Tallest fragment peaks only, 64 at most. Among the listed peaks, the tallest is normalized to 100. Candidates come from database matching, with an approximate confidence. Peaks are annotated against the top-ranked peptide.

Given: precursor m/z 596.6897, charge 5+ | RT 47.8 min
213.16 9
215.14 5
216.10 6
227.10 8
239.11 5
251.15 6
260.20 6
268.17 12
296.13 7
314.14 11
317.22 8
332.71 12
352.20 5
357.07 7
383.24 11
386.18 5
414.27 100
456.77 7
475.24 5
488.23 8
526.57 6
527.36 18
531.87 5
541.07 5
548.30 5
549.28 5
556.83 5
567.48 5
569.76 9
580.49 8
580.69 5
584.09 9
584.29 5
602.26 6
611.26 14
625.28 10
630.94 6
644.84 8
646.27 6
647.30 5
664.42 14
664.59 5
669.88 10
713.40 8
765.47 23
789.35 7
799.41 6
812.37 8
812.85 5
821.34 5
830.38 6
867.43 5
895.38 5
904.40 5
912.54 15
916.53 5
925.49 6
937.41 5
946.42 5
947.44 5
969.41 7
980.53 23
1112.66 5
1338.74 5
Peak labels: y2 +LK at 260.20, y3 +G at 317.22, y4 +P at 414.27, y5 +I at 527.36, y6 +H at 664.42, y6(2+) at 332.71, y7 +T at 765.47, y7(2+) at 383.24, y8 +F at 912.54, y8(2+) at 456.77, y10 +SL at 1112.66, y10(2+) at 556.83, y12 +PE at 1338.74, y12(2+) at 669.88, y13(2+) +S at 713.40, b7-64 at 611.26, b19-17(2+) at 969.41, internal SQ at 216.10, internal PE at 227.10, internal TH at 239.11, internal HI at 251.15, internal IPG at 268.17, internal SPE-18 at 296.13, internal SPE at 314.14, internal THI at 352.20, internal FTH at 386.18
Interpretation: M(ox)PC(cam)GGVGHGGLYHSQSPESLFTHIPGLK
Chance of being right: 90%
PTMs: oxidation on M1 and carbamidomethylation on C3; Chemical formula: C131H199N37O39S2; Intensity explained: 58%; Cleavages seen: 10 of 27; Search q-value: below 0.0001; Observed mass: 2978.412 Da

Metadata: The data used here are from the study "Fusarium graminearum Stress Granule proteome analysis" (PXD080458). Organism of origin: Fusarium graminearum. The sample: extract: stress granule-enriched fraction. Protein digestion was performed with trypsin. Spectra were acquired on Q Exactive.